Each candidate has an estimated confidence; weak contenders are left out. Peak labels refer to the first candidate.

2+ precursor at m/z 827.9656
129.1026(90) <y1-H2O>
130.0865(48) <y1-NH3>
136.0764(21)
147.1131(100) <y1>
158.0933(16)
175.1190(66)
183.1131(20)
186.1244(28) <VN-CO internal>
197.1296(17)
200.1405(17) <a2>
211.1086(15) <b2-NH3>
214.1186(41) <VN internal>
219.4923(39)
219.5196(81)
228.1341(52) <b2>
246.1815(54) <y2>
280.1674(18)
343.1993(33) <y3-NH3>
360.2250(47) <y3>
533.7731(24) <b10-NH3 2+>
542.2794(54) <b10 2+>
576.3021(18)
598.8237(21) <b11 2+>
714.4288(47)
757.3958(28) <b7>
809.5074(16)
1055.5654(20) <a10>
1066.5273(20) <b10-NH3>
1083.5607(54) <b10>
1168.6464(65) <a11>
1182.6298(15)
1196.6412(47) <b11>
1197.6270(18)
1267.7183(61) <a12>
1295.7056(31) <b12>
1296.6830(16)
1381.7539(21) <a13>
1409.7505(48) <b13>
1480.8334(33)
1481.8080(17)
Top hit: LNSGTQRPTQIVNVK
Confidence: high, 99%
PTMs: none
Chemical formula: C70H123N23O23
Matched intensity: 69%
Species: Saccharomyces cerevisiae

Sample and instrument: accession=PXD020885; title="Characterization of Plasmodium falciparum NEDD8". The biological material was derived from Saccharomyces cerevisiae. The sample: strain: BY4741; material: anti-HA immunoprecipitate of cell lysate; genotype: rub1 deletion expressing HA-tagged P. falciparum NEDD8; treatment: anti-HA immunoprecipitation; medium: YPD; extract: in-gel tryptic digest. Proteins were digested with trypsin. MS/MS on Q Exactive HF, fragmentation by HCD.